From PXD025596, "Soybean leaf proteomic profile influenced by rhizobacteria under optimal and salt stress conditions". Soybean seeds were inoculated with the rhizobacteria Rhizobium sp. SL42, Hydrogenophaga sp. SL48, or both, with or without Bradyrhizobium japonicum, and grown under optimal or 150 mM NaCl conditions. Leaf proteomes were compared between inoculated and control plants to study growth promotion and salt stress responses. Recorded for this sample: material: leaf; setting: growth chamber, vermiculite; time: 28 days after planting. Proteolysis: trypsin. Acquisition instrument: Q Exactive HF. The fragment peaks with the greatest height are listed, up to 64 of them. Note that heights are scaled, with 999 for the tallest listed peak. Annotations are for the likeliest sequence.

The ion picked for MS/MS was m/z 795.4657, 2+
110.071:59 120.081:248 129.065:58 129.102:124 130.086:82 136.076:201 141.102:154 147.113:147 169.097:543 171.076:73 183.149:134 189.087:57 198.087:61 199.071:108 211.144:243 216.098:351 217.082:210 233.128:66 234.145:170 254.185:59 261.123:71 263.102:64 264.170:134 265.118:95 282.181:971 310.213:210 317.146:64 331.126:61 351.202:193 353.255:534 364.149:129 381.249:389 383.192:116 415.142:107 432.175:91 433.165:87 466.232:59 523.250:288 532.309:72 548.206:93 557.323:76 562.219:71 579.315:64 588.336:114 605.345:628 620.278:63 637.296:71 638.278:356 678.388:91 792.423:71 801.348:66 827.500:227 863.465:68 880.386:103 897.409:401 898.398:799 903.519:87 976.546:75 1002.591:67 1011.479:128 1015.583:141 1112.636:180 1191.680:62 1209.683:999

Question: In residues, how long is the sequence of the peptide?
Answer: It has 16 residues.

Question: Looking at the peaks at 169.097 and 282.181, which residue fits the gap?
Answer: A difference of 113.084 is observed; it matches leucine or isoleucine (L/I), residue mass 113.084.

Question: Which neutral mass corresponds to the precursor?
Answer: Multiplying (m/z − 1.00728) by 2 gives a neutral mass of 1588.917 Da.

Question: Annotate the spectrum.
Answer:
147.113 → y1
234.145 → y2
532.309 → y5
827.500 → y8
1015.583 → y10
1112.636 → y11
1209.683 → y12
605.345 → y12++
169.097 → b2
282.181 → b3
381.249 → b4
129.102 → y1-H2O
130.086 → y1-NH3
1191.680 → y12-H2O
264.170 → b3-H2O
141.102 → a2
254.185 → a3
353.255 → a4
171.076 → int ST-H2O
183.149 → int PL-CO
189.087 → int ST
211.144 → int PL
310.213 → int PLV
383.192 → int PPST
579.315 → int PPSTPV

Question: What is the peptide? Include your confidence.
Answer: APLVPPSTPVVNALSK
Conf.: 0.99
Looks chimeric with: TDTDFLPYNGDGFK, charge 2, m/z 795.36; its peaks: b2 217.082, y3 351.202, y4 466.232, y5 523.250, y6 637.296, y8 897.409